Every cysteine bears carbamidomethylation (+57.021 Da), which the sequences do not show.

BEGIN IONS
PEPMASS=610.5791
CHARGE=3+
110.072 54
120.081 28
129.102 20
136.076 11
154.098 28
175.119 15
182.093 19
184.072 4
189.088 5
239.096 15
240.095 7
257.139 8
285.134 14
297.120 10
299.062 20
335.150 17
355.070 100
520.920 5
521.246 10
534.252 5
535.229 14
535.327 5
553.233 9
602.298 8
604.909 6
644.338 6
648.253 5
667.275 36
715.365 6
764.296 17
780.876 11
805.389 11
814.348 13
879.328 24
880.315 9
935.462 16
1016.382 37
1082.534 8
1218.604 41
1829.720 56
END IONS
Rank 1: QAD[Dehydrated]AANNFHDNDAECR (confidence 0.80)
Neutral mass: 1828.715 Da
Assignments: 1829.72 [precursor], 110.07 [imm. H], 1016.38 [y8], 667.28 [b7], 120.08 [imm. F], 879.33 [y7], 182.09 [b2-H2O], 335.15 [y2], 764.30 [y6], 175.12 [y1], 535.23 [y4], 285.13 [FH internal], 814.35 [b8], 297.12 [b3], 553.23 [b6], 257.14 [FH-CO internal], 604.91 [precursor-NH3+++], 648.25 [b12++]

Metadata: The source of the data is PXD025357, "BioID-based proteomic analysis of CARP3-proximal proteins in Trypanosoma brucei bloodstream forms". The sample analysed here came from Trypanosoma brucei. Sample details: material: cells; time: bloodstream form. The digestion used trypsin. Analysis was carried out on Q Exactive. Where isotope peaks gave a fragment's charge, it was converted to its singly charged m/z.